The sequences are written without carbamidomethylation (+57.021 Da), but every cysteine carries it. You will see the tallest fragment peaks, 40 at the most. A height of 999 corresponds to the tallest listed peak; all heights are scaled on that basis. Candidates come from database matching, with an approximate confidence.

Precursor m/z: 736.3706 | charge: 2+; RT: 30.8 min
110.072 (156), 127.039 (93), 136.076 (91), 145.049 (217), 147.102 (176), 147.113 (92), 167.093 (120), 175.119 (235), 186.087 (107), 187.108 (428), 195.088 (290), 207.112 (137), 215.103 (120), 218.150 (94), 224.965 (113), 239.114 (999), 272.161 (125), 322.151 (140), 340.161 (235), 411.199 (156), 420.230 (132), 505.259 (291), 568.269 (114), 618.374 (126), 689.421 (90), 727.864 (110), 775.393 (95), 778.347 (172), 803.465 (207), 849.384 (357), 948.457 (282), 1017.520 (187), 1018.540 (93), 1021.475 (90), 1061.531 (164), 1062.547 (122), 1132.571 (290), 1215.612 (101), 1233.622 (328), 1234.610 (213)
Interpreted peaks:
175.119: y1
505.259: y4
778.347: y7
849.384: y8
948.457: y9
1061.531: y10
1132.571: y11
1233.622: y12
239.114: b2
340.161: b3
411.199: b4
1215.612: y12-H2O
322.151: b3-H2O
727.864: precursor-NH3^2
110.072: immonium H
Proposed peptide: THTALVASADGCLR
Probability correct: 99%
Other possibilities: nothing close
Chemical formula: C60H102N20O21S; Theoretical neutral mass: 1470.7249 Da; Mass error: +1.2 ppm; Matched intensity: 52%; Cleavages seen: 8 of 13; Measured neutral mass: 1470.727 Da

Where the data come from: The analysed material came from Chlamydomonas reinhardtii. Sample conditions: strain: 21gr (CC-1690, mt+); genotype: wild type; material: cilia. Proteins were proteolysed with trypsin. Data were collected with HCD fragmentation on Q Exactive HF.